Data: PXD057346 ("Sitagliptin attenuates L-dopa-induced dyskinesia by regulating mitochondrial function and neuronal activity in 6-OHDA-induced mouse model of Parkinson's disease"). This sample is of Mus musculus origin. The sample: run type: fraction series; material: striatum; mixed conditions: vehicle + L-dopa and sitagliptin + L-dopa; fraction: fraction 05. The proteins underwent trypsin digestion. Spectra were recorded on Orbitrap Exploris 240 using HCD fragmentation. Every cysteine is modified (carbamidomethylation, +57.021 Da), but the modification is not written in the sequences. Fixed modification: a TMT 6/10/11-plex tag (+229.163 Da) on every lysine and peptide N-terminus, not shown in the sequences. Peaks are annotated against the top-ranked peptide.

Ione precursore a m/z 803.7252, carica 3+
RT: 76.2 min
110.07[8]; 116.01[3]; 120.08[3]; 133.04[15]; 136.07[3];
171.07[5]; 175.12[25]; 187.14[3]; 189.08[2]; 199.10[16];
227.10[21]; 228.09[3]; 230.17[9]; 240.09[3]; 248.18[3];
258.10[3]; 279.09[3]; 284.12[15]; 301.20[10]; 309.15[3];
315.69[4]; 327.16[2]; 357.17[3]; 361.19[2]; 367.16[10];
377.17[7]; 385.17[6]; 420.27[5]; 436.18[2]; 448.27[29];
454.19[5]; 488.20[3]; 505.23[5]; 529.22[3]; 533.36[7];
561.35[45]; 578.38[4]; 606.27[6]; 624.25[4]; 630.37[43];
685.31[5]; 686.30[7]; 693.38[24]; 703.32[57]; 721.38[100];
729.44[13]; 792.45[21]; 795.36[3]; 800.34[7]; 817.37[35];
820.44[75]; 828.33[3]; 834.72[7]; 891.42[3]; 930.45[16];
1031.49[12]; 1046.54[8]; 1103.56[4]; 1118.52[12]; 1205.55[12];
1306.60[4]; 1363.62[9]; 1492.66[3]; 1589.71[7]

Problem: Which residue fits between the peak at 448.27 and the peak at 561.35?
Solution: The gap amounts to 113.08; the matching residue is leucine or isoleucine (L/I) at residue mass 113.08.

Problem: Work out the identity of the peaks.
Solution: 175.12: y1 +R, 377.17: y3 +SD, 505.23: y4 +Q, 606.27: y5 +T, 703.32: y6 +P, 817.37: y7 +N, 930.45: y8 +L, 1031.49: y9 +T, 1118.52: y10 +S, 1205.55: y11 +S, 1306.60: y12 +T, 1363.62: y13 +G, 1492.66: y14 +E, 1589.71: y15 +P, 795.36: y15++, 301.20: b1 +A, 448.27: b2 +F, 561.35: b3 +L, 721.38: b4 +C, 820.44: b5 +V, 1046.54: b7 +PE, 1103.56: b8 +G, 488.20: y4-NH3, 685.31: y6-H2O, 686.30: y6-NH3, 800.34: y7-NH3, 420.27: a2, 533.36: a3, 693.38: a4, 792.45: a5, 171.07: int. TS-H2O, 189.08: int. TS, 199.10: int. PT, 227.10: int. PE, 284.12: int. PEG, 309.15: int. PTQ-H2O, 327.16: int. PTQ, 385.17: int. PEGT, 529.22: int. PTQSD, 120.08: imm. F, 133.04: imm. C(cam), 230.17: cleaved tag

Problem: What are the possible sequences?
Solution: AFLCVPEGTSSTLNPTQSDR (confident)

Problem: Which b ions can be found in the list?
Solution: b1, b2, b3, b4, b5, b7 and b8.

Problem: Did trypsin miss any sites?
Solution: Missed sites: 0.